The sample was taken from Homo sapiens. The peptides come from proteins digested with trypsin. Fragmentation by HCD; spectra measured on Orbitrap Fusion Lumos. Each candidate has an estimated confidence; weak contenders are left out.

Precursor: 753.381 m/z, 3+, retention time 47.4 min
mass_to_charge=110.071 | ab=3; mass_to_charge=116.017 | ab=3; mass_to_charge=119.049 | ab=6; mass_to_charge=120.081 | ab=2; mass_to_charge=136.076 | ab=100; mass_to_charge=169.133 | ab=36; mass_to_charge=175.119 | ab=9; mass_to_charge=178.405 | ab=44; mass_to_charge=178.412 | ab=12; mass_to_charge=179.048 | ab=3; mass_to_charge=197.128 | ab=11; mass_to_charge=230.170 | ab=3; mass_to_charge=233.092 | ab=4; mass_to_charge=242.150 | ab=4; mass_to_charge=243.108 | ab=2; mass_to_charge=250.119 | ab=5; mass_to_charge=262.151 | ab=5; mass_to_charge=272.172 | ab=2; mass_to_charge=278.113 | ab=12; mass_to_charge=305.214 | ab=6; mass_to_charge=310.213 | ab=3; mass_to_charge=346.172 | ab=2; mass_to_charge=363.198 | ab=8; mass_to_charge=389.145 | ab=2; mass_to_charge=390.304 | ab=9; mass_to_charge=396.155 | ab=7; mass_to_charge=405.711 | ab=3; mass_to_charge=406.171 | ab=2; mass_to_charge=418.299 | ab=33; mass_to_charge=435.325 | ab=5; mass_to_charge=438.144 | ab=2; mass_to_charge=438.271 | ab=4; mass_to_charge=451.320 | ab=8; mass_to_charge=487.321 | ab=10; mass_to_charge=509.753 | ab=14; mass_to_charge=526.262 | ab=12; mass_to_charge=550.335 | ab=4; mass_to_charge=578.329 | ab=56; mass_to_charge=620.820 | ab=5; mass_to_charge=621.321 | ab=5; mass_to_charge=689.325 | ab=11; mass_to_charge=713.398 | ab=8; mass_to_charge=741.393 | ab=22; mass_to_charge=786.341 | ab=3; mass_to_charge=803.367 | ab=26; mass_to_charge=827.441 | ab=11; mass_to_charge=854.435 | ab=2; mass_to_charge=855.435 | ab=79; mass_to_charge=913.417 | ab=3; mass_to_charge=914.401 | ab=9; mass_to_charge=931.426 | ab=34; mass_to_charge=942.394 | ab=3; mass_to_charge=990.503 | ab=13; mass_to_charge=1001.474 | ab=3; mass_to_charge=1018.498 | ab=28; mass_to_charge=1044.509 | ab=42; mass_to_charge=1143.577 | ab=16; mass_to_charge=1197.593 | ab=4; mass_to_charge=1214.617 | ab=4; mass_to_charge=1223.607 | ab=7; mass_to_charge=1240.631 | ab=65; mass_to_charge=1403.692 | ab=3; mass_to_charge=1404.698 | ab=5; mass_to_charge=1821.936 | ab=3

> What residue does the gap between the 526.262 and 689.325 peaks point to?
Difference 163.063, in line with tyrosine (Y) (residue mass 163.063).

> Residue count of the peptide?
15 residues.

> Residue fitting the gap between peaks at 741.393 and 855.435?
The separation is 114.042, consistent with asparagine (N) at residue mass 114.043.

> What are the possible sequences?
(tmtpro)-LC(cam)YNYPVIQNYYTSR
How sure: 0.99

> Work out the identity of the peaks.
imm Y 136.076; b4 855.435; y10 1240.631; b2 578.329; y8 1044.509; internal PV-CO 169.133; y7 931.426; b1 418.299; b5 1018.498; y6 803.367; b3 741.393; y9 1143.577; a5 990.503; internal YN 278.113; y4 526.262; internal PV 197.128; y5 689.325; a4 827.441; a1 390.304; y7-NH3 914.401; y1 175.119; y3 363.198; a3 713.398; y10-NH3 1223.607; whole tag 305.214; y10++ 13C 621.321; y2 262.151; y10++ 620.820; internal YN-CO 250.119; b7 1214.617; internal IQ 242.150; internal PVIQ 438.271; a2 550.335; b7-NH3 1197.593; y6-NH3 786.341; internal PVI 310.213; b5-NH3 1001.474; y7-H2O 913.417; y11 1403.692; internal QN 243.108; internal C(cam)YN 438.144; y3-NH3 346.172; internal QNY 406.171

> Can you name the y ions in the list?
y1, y2, y3, y4, y5, y6, y7, y8, y9, y10 and y11.

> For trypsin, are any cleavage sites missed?
None were missed.

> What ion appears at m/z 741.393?
At m/z 741.393 the ion is b3, which denotes the first 3 residues (LCY), charge 1+.

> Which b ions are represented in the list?
b1, b2, b3, b4, b5 and b7.